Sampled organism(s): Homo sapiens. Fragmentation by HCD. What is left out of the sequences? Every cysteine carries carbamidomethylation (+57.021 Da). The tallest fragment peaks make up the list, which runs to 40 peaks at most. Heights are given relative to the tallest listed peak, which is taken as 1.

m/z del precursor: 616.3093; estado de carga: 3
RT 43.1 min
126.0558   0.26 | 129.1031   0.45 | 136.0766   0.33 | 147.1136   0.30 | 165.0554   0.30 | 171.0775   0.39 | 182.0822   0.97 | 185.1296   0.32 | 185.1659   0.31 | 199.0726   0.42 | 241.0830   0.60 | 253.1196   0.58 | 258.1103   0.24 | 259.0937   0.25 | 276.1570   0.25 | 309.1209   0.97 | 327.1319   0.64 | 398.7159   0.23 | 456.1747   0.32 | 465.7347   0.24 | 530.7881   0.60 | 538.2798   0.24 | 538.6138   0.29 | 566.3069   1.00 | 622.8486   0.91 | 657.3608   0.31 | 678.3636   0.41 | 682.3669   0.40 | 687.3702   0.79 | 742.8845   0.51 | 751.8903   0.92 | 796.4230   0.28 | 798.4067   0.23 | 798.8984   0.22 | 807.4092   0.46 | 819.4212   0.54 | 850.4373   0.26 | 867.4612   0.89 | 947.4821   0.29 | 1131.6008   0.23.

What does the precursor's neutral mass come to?
Neutral mass: 1845.906 Da; formula: (m/z − 1.00728) × 3.

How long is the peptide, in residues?
15 residues in total.

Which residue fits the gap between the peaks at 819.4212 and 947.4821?
Gap of 128.0609 observed, consistent with residue mass 128.0586 for glutamine (Q).

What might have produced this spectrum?
ESQEELALQHFMKEK [confident]

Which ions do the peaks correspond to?
566.3069 y9^2
751.8903 y12^2
622.8486 y10^2
687.3702 y11^2
327.1319 b3-18
530.7881 y8^2
241.0830 internal EE-18
819.4212 y6
742.8845 y12-18^2
807.4092 y13-17^2
129.1031 y1-18
199.0726 b2-18
678.3636 y11-18^2
682.3669 y5
456.1747 b4-18
185.1296 internal LA
147.1136 y1
947.4821 y7
850.4373 y14-18^2
259.0937 internal EE
276.1570 y2
465.7347 y7-17^2
258.1103 internal QE
1131.6008 y9

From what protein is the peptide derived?
TNF receptor-associated factor 1 (TRAF1, Q13077), residues 171 to 185.

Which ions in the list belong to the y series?
y1, y2, y5, y6, y7, y8, y9, y10, y11 and y12.